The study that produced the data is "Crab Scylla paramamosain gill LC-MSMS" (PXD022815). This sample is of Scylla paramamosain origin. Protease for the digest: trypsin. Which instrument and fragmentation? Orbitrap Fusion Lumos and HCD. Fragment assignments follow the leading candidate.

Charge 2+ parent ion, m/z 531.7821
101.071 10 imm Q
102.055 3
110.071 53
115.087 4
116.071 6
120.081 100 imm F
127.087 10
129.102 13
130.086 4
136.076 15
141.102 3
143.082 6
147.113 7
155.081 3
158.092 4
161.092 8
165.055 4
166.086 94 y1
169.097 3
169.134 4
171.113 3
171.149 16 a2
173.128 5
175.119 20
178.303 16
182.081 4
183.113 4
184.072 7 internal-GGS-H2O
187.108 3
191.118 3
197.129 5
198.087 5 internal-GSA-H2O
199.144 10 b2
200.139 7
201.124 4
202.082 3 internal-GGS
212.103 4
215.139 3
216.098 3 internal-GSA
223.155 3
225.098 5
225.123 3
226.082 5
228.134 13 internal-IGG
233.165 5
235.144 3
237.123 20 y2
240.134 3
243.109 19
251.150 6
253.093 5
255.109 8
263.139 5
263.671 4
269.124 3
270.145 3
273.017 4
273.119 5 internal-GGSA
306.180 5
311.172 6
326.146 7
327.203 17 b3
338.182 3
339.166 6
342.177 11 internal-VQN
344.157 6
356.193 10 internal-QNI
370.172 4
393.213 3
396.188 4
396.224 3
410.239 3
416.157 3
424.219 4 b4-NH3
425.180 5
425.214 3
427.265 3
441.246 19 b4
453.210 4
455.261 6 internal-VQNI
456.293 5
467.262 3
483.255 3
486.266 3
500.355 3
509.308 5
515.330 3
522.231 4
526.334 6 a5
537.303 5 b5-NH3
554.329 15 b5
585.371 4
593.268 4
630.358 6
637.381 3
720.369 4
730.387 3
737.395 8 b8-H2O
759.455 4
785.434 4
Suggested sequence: VVQNIGGSAAF, confident
Mods: none
Chemical formula: C47H75N13O15
Theoretical neutral mass: 1061.5506 Da
Matched intensity: 47%
Protein match: Basement membrane-specific heparan sulfate proteoglycan core protein (O3P69_003490, A0AAW0UMJ9)
Position in protein: 2536-2546
Species: Scylla paramamosain
Precursor neutral mass: 1061.550 Da
Termini: one end was not made by the enzyme